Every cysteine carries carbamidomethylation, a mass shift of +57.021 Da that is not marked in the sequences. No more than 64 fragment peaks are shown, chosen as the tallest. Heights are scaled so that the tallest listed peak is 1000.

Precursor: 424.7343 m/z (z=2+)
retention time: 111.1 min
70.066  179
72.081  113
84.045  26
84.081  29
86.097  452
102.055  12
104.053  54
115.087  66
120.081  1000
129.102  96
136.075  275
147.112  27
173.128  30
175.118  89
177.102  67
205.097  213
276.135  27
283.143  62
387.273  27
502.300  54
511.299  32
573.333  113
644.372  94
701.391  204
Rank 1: FGAADVLR
Confidence in the match: 0.99
Calculated mass: 847.4552 Da
Precursor error: -1.4 ppm
Bonds covered: 6 of 7
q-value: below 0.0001
Species: Pseudomonas putida
Measured neutral mass: 847.454 Da
Ions assigned:
m/z 175.12: y1
m/z 387.27: y3
m/z 502.30: y4
m/z 573.33: y5
m/z 644.37: y6
m/z 701.39: y7
m/z 205.10: b2
m/z 276.14: b3
m/z 177.10: a2
m/z 72.08: Imm-V
m/z 86.10: Imm-L/I
m/z 120.08: Imm-F

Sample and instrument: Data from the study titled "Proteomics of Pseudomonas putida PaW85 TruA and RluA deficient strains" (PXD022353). The sample is from Pseudomonas putida KT2440. The sample: strain: PaW85 (KT2440 isogenic); material: whole cells; genotype: wild type; medium: M9 glucose + casamino acids; time: mid-log phase. Enzymatic digestion was performed using trypsin. Which instrument? LTQ Orbitrap XL.